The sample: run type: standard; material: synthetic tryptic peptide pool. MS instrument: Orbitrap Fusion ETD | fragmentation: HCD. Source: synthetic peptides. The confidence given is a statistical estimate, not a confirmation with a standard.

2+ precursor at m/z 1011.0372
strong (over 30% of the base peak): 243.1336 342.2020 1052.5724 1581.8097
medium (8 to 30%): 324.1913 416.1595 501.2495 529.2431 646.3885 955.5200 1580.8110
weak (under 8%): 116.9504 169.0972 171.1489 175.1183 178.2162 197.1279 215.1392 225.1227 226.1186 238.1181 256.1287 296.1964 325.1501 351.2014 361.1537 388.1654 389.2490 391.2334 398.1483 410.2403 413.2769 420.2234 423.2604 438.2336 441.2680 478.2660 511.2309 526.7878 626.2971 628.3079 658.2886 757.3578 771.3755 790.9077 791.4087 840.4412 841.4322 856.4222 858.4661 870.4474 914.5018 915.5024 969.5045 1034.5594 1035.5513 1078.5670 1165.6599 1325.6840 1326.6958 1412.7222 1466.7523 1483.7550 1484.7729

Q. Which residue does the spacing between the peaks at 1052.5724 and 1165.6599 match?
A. Taking the difference yields 113.0875, in agreement with leucine or isoleucine (L/I), residue mass 113.0841.

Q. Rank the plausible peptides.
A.
1) ELVVPASC(+57.02)LPPPDSAVTLR - 99%

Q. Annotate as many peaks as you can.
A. y10 at 1052.57 | b3 at 342.20 | b2 at 243.13 | y15 isotope at 1581.81 | y15 at 1580.81 | y6 at 646.39 | internal PASC(+57.02)L at 529.24 | y9 at 955.52 | internal PASC(+57.02) at 416.16 | b3-H2O at 324.19 | y11 at 1165.66 | a2 at 215.14 | y10++ at 526.79 | y15++ isotope at 791.41 | internal PAS at 256.13 | y13 at 1412.72 | y15++ at 790.91 | b4 at 441.27 | y12 isotope at 1326.70 | y10-NH3 at 1035.55 | y12 at 1325.68 | internal VVP at 296.20 | y8 at 858.47 | b2-H2O at 225.12 | y16++ at 840.44 | internal PA at 169.10 | a4 at 413.28 | y1 at 175.12 | y14 isotope at 1484.77 | y3 at 389.25 | internal PASC(+57.02)LP at 626.30 | b9 at 969.50 | b4-H2O at 423.26 | internal PAS-H2O at 238.12 | internal SC(+57.02)L at 361.15 | y10-H2O at 1034.56 | y9++ at 478.27 | y8-NH3 at 841.43 | y14 at 1483.76 | internal VP at 197.13 | b8 at 856.42

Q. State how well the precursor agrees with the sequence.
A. theoretical_mz=1011.0404; error=-3.2 ppm.

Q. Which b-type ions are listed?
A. b2, b3, b4, b8 and b9.